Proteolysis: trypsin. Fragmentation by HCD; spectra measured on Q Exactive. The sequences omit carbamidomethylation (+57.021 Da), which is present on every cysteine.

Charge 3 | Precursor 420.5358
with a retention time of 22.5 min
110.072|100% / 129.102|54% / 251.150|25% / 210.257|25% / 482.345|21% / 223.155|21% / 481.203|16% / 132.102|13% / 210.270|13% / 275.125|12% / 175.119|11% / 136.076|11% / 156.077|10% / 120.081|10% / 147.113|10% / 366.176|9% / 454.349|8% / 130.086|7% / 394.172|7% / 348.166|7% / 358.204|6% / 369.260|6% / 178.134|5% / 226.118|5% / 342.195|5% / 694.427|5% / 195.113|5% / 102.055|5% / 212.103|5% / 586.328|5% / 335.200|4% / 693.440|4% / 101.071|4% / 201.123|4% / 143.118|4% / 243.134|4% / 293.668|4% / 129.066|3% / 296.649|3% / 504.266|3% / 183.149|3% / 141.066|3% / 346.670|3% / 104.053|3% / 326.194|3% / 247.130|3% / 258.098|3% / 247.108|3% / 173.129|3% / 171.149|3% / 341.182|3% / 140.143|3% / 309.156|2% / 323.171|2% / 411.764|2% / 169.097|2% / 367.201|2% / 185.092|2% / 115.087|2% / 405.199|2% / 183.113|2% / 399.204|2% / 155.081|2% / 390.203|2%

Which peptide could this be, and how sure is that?
HLDDM(ox)KKDEL
Confidence: 0.95

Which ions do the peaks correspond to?
102.055 is E immonium; 104.053 is M immonium; 110.072 is H immonium; 132.102 is y1; 223.155 is a2; 243.134 is y2-H2O; 251.150 is b2; 348.166 is b3-H2O; 358.204 is y6-CH4SO++; 366.176 is b3; 390.203 is y6++; 399.204 is prec-CH4SO+++; 481.203 is b4; 504.266 is y4

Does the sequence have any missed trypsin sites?
The count is 2, after K6 and K7.

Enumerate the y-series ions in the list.
y1, y4 and y6.